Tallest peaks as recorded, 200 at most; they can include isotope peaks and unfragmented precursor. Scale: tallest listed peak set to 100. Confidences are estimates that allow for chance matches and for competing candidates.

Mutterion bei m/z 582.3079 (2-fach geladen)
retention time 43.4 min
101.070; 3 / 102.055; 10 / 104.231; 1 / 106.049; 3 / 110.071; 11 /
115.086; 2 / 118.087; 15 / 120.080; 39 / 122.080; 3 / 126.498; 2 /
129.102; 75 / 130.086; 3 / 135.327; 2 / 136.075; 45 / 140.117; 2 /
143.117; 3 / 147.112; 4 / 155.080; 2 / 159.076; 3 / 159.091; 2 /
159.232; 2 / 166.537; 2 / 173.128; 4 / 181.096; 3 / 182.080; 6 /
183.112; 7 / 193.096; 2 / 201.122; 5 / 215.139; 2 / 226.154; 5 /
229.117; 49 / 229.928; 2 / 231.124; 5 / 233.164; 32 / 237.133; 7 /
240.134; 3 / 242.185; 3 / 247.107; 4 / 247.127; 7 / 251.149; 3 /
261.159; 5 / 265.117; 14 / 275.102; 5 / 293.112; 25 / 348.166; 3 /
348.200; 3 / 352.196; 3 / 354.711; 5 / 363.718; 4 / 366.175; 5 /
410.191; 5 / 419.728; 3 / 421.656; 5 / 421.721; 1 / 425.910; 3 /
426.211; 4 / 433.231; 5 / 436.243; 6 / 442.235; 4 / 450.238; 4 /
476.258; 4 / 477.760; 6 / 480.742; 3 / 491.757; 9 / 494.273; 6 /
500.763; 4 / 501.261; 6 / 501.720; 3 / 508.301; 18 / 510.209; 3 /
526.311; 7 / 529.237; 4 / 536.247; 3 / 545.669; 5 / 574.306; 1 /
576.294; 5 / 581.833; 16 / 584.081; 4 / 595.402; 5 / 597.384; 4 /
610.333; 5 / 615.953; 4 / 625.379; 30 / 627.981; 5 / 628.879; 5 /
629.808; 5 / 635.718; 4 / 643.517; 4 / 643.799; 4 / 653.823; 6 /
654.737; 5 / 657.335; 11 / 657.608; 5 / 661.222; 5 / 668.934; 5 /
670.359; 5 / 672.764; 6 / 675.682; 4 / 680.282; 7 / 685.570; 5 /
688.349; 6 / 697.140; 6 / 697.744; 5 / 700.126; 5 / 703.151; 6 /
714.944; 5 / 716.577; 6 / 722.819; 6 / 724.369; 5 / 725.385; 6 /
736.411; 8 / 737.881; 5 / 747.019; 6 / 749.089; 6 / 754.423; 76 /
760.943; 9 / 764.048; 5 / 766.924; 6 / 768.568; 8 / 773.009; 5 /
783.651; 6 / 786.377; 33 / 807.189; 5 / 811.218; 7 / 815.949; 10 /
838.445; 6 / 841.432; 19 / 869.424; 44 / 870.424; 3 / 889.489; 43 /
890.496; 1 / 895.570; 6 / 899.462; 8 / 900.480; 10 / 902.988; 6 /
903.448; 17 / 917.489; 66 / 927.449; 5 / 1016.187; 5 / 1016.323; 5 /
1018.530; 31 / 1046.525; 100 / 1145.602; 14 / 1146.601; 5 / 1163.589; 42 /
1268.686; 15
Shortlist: {"FLKHVEYEV": 0.99}
Elemental formula: C56H82N12O15
Cleavages seen: 6 of 8
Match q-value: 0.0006
Observed mass: 1162.601 Da
Ions assigned: 118.09 (y1), 247.13 (y2), 410.19 (y3), 903.45 (y7), 261.16 (b2), 526.31 (b4), 625.38 (b5), 754.42 (b6), 917.49 (b7), 1046.53 (b8), 229.12 (y2-H2O), 508.30 (b4-H2O), 736.41 (b6-H2O), 450.24 (b7-H2O++), 233.16 (a2), 597.38 (a5), 889.49 (a7), 1018.53 (a8), 237.13 (HV internal), 242.19 (LK internal), 265.12 (EY-CO internal), 275.10 (EY-H2O internal), 293.11 (EY internal), 348.17 (HVE-H2O internal), 366.18 (HVE internal), 494.27 (KHVE internal), 529.24 (HVEY internal), 102.06 (imm(E)), 110.07 (imm(H)), 120.08 (imm(F)), 136.08 (imm(Y)), 890.50 (a7 M+1)

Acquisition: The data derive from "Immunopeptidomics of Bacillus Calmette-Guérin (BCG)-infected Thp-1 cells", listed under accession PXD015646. Sample conditions: organism: Homo sapiens infected with Mycobacterium bovis BCG; strain: THP-1; material: macrophage-like cells (PMA-differentiated); treatment: infection with BCG-GFP; extract: HLA class I-bound peptides (W6/32 immunoprecipitation); fraction: pooled odd HPLC fractions. Enzyme field: none; sample not digested. The instrument was Orbitrap Fusion Lumos.